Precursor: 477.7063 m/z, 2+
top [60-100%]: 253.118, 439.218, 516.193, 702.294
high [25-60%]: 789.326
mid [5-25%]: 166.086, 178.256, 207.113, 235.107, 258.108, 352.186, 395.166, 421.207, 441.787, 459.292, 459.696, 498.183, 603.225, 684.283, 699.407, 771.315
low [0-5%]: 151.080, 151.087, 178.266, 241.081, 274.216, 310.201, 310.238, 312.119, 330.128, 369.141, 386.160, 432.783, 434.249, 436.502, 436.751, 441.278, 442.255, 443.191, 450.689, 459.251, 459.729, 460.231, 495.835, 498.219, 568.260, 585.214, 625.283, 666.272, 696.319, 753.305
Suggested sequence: EEAGESVSF
Confidence: 99%
Molecular formula: C40H59N9O18
Matched intensity: 83%
Bonds covered: 7 of 8
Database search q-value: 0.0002
Taxon: Homo sapiens
Neutral mass: 953.398 Da
Marked peaks: 166.086 [y1]; 235.107 [y2-H2O]; 241.081 [b2-H2O]; 253.118 [y2]; 258.108 [int(EAG)]; 312.119 [b3-H2O]; 330.128 [b3]; 352.186 [y3]; 369.141 [b4-H2O]; 421.207 [y4-H2O]; 439.218 [y4]; 498.183 [b5-H2O]; 516.193 [b5]; 568.260 [y5]; 585.214 [b6-H2O]; 603.225 [b6]; 625.283 [y6]; 684.283 [b7-H2O]; 696.319 [y7]; 702.294 [b7]; 771.315 [b8-H2O]; 789.326 [b8]

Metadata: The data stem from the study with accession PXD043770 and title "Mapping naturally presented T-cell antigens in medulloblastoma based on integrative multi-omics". This one is from Homo sapiens. Recorded for this sample: material: brain tumor tissue; clinical group: medulloblastoma; extract: HLA class I immunoprecipitation (W6/32). No enzymatic digestion preceded the measurement of these peptides. Instrument: Orbitrap Fusion Lumos (fragmentation by CID).